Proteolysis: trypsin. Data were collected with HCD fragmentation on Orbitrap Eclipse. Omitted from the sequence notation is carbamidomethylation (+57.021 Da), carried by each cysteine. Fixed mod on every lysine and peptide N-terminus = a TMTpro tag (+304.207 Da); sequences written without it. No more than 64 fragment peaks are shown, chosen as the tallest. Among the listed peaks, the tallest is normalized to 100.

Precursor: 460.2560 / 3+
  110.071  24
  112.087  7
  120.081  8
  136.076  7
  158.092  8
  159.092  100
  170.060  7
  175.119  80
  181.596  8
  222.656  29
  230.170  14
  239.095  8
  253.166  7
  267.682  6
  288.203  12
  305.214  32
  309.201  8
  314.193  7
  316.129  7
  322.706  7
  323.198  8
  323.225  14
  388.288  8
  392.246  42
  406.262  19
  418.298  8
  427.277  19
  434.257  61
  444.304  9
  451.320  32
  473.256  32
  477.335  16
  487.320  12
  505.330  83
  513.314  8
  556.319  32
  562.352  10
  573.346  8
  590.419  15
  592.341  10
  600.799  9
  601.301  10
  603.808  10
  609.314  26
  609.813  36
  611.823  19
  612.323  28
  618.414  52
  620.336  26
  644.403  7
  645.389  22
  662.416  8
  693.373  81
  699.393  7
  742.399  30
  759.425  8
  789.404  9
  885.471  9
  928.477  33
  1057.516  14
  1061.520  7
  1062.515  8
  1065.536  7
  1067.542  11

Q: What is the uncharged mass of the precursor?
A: Taking the proton mass 1.00728 off the m/z and then multiplying by 3 gives 1377.746 Da.

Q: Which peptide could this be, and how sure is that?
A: EWWELRR
Posterior probability: 0.99

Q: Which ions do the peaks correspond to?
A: 112.087 = imm R-NH3 | 158.092 = y1-NH3 | 159.092 = imm W | 175.119 = y1 | 222.656 = y3++ | 305.214 = tag ion | 314.193 = y2-NH3 | 406.262 = a1 | 427.277 = y3-NH3 | 434.257 = b1 | 444.304 = y3 | 473.256 = y6++ | 556.319 = y4-NH3 | 573.346 = y4 | 592.341 = a2 | 620.336 = b2 | 742.399 = y5-NH3 | 759.425 = y5 | 928.477 = y6-NH3

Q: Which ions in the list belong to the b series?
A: b1 and b2.

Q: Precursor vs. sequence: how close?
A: The error is -1.2 ppm relative to the theoretical m/z of 460.2565.